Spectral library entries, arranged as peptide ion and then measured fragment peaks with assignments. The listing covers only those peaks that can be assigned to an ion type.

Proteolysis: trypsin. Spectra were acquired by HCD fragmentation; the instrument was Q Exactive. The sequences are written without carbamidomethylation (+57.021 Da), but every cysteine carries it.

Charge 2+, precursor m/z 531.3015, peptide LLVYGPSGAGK
129.103 47 y1-H2O
130.087 32 y1-NH3
136.076 40 Y immonium
147.113 54 y1
199.181 100 a2
227.176 96 b2
326.244 11 b3
332.193 11 y4
516.279 27 y6
573.300 73 y7
736.363 93 y8
835.432 64 y9
948.510 9 y10
Estimated probability: 98%

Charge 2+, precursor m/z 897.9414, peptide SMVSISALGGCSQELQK
130.087 6 y1-NH3
147.113 11 y1
191.085 19 a2
201.124 8 internal SI
219.080 47 b2
258.146 7 y2-NH3
275.172 9 y2
318.149 17 b3
387.171 40 b4-H2O
388.258 11 y3
405.181 16 b4
500.253 12 b5-H2O
517.303 10 y4
645.355 7 y5
658.327 8 b7-H2O
732.392 8 y6
892.414 9 y7
949.446 28 y8
1006.464 100 y9
1119.546 45 y10
1190.586 26 y11
1277.618 66 y12
1390.697 8 y13
1477.745 15 y14
Estimated probability: 99%

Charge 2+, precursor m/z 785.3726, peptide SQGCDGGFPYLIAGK
101.072 11 Q immonium
120.081 11 F immonium
129.103 20 y1-H2O
147.113 20 y1
199.071 23 b2-NH3
204.135 53 y2
216.098 100 b2
218.059 10 internal GC
261.126 10 internal PY
273.119 34 b3
275.172 99 y3
374.208 20 internal PYL
388.255 42 y4
487.292 14 internal PYLI
501.341 19 y5
761.457 99 y7
908.528 17 y8
965.542 19 y9
1022.568 42 y10
1137.597 36 y11
1297.634 15 y12
1354.650 65 y13
Estimated probability: 99%

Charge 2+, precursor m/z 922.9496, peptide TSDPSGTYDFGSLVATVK
129.103 12 y1-H2O
130.087 8 y1-NH3
136.076 12 Y immonium
147.113 21 y1
157.098 8 internal PS-CO
171.076 10 b2-H2O
185.093 21 internal PS
213.088 7 internal DP
242.114 9 internal PSG
246.182 12 y2
286.104 22 b3-H2O
300.120 7 internal SDP
304.114 20 b3
343.163 13 internal PSGT
347.230 17 y3
418.267 33 y4
517.337 15 y5
621.253 18 internal PSGTYD
628.260 12 b7-H2O
646.267 13 b7
717.449 9 y7
762.392 36 y15-H2O^2
771.397 100 y15^2
774.475 35 y8
1036.570 50 y10
1199.634 56 y11
1300.684 21 y12
1357.706 33 y13
1444.736 24 y14
1541.798 19 y15
Estimated probability: 99%